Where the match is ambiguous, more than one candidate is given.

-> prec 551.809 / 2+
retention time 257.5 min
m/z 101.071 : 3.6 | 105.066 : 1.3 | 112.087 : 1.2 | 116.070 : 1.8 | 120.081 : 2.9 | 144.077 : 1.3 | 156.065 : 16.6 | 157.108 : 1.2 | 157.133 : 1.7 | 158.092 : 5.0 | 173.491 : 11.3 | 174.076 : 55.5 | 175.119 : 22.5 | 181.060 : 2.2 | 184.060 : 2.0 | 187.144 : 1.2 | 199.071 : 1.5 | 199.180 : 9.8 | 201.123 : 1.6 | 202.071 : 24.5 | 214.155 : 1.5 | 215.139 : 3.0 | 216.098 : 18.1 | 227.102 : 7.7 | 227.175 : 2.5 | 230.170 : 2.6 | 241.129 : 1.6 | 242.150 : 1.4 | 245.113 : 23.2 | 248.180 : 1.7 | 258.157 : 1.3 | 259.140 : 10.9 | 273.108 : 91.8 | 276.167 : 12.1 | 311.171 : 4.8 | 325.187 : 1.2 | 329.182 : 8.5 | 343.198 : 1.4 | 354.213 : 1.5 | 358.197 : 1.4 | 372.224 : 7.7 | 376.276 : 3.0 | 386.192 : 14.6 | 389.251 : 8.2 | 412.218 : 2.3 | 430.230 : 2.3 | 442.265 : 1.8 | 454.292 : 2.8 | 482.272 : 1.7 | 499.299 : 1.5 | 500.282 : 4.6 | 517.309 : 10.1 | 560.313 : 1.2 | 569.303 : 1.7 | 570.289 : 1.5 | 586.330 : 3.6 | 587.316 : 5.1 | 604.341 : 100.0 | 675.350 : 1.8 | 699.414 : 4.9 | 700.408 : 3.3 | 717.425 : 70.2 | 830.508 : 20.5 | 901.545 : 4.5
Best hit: (ac)-TELLLQSTR (prob. 60%); alternatively (ac)-TLELLQSTR (prob. 15%); alternatively other (prob. 25%)
The order of two neighbouring residues is in doubt.
Precursor neutral mass: 1101.603 Da
Peak labels, taking the likeliest candidate: y5 = 604.341, b2 = 273.108, y6 = 717.425, a2 = 245.113, y1 = 175.119, y7 = 830.508, internal QS = 216.098, b3 = 386.192, y2 = 276.167, y2-NH3 = 259.140, internal LL-CO = 199.180, internal LQS = 329.182, y5-NH3 = 587.316, y1-NH3 = 158.092, y6-H2O = 699.414, internal LQS-H2O = 311.171, imm. Q = 101.071, y5-H2O = 586.330, internal LL = 227.175, internal LQST = 430.230, internal LLQS = 442.265, a1 = 116.070, internal LQ-CO = 214.155, a3 = 358.197, internal LQ = 242.150, y2-H2O = 258.157, imm. R-NH3 = 112.087, y1-H2O = 157.108

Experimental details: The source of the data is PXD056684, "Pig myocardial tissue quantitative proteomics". This one is from Sus scrofa domesticus. Recorded for this sample: strain: Large White; material: myocardial tissue. The protease here was trypsin. For these measurements the instrument was Orbitrap Fusion and fragmentation was done by HCD.